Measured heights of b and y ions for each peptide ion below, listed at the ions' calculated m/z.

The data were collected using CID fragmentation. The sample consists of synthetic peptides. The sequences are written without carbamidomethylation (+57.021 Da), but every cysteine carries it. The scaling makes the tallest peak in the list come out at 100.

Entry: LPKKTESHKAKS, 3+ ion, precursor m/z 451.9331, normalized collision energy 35
1015.553 | 3 y9
697.424 | 18 b6
657.368 | 5 y6
624.875 | 44 b11²⁺
620.854 | 100 y11²⁺
572.328 | 80 y10²⁺
570.336 | 8 y5
568.382 | 59 b5
560.827 | 21 b10²⁺
525.309 | 21 b9²⁺
508.280 | 31 y9²⁺
461.261 | 8 b8²⁺
444.233 | 10 y8²⁺
433.277 | 56 y4
393.709 | 10 y7²⁺
339.239 | 5 b3
329.188 | 41 y6²⁺
305.182 | 5 y3
285.672 | 5 y5²⁺
234.145 | 3 y2
211.144 | 10 b2

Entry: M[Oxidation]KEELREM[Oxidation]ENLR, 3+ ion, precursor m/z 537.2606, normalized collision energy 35
807.367 | 3 y6
731.870 | 10 y11²⁺
718.331 | 4 b11²⁺
678.324 | 3 y5
667.822 | 100 y10²⁺
661.789 | 4 b10²⁺
647.307 | 1 b5
604.768 | 6 b9²⁺
603.301 | 53 y9²⁺
538.779 | 2 y8²⁺
531.289 | 7 y4
482.237 | 29 y7²⁺
466.729 | 6 b7²⁺
405.180 | 7 b3
402.246 | 8 y3
324.157 | 2 b5²⁺
288.203 | 2 y2
276.138 | 9 b2
201.627 | 1 y3²⁺
175.119 | 3 y1

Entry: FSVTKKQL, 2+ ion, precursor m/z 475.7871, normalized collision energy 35
819.472 | 4 b7
803.499 | 16 y7
716.466 | 65 y6
691.414 | 40 b6
617.398 | 85 y5
563.319 | 6 b5
516.350 | 24 y4
435.224 | 15 b4
410.240 | 43 b7²⁺
402.253 | 100 y7²⁺
388.255 | 23 y3
358.737 | 92 y6²⁺
346.211 | 4 b6²⁺
334.176 | 3 b3
309.203 | 4 y5²⁺
282.163 | 1 b5²⁺
260.160 | 9 y2
258.679 | 2 y4²⁺
235.108 | 37 b2

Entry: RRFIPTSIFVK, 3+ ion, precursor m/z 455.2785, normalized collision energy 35
791.466 | 2 y7
609.361 | 51 b10²⁺
559.827 | 100 b9²⁺
486.293 | 27 b8²⁺
429.751 | 4 b7²⁺
396.237 | 2 y7²⁺
393.250 | 2 y3
246.181 | 3 y2
230.643 | 1 b3²⁺
147.113 | 5 y1

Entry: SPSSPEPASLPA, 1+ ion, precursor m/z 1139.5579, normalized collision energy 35
1050.510 | 2 b11
955.473 | 2 y10
953.457 | 100 b10
868.441 | 3 y9
840.373 | 6 b9
781.409 | 9 y8
753.341 | 6 b8
682.304 | 5 b7
585.251 | 3 b6
555.314 | 8 y6

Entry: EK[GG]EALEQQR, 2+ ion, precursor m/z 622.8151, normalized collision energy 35
1115.580 | 2 y8
1070.511 | 8 b8
942.453 | 4 b7
873.442 | 63 y7
814.394 | 11 b6
744.400 | 54 y6
685.352 | 10 b5
673.363 | 55 y5
572.267 | 10 b4
560.279 | 100 y4
558.294 | 24 y8²⁺
501.230 | 17 b3
471.730 | 1 b7²⁺
437.225 | 4 y7²⁺
431.236 | 51 y3
372.704 | 3 y6²⁺
372.188 | 25 b2
303.178 | 24 y2
175.119 | 2 y1

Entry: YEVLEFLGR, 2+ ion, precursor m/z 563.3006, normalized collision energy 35
962.531 | 3 y8
951.482 | 3 b8
894.461 | 14 b7
833.488 | 100 y7
781.377 | 7 b6
734.420 | 67 y6
634.308 | 18 b5
621.336 | 58 y5
505.266 | 19 b4
492.293 | 43 y4
417.248 | 5 y7²⁺
392.182 | 42 b3
345.224 | 13 y3
293.113 | 81 b2
246.650 | 2 y4²⁺
232.140 | 15 y2
175.119 | 2 y1